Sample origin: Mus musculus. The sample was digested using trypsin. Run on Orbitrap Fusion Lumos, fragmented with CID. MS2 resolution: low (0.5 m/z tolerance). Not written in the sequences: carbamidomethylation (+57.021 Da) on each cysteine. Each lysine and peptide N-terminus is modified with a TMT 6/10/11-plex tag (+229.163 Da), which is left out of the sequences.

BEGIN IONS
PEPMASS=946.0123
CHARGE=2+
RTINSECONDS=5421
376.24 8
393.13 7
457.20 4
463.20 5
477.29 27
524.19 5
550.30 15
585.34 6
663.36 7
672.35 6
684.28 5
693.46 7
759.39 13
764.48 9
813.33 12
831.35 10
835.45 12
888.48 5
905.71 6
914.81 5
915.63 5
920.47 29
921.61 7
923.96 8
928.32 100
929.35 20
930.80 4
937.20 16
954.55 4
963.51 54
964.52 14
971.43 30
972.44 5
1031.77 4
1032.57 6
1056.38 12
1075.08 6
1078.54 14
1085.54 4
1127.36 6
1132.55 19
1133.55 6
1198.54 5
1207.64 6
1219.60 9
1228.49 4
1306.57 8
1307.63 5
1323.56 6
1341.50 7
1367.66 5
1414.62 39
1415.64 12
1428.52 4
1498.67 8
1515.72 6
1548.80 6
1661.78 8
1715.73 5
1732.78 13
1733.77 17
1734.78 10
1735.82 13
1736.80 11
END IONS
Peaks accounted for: 1414.62 b11 | 971.43 b7 | 920.47 y6 | 477.29 y2 | 1132.55 y8 | 937.20 precursor-H2O^2 | 759.39 b5 | 1415.64 b11 isotope | 1219.60 y9 | 1498.67 b12-NH3 | 376.24 y1 | 1306.57 y10 | 693.46 y4 | 921.61 y6 isotope | 1548.80 y12 | 1133.55 y8 isotope | 585.34 b3 | 1515.72 b12 | 672.35 b4 | 1198.54 b9 | 972.44 b7 isotope | 1307.63 y10 isotope | 954.55 b7-NH3 | 457.20 b2 | 1085.54 b8
Proposed peptides:
  LNQSSPDNLTDTK, 99%
PTMs: only the fixed ones
Formula: C74[13C]8H137N19[15N]2O29
Theoretical neutral mass: 1890.0100 Da
Precursor error: +0.0 ppm
Matched intensity: 38%
From protein: Calmodulin-regulated spectrin-associated protein 2 (Camsap2, Q8C1B1)
Residues whose order the peaks leave open: P6-D7, T10-D11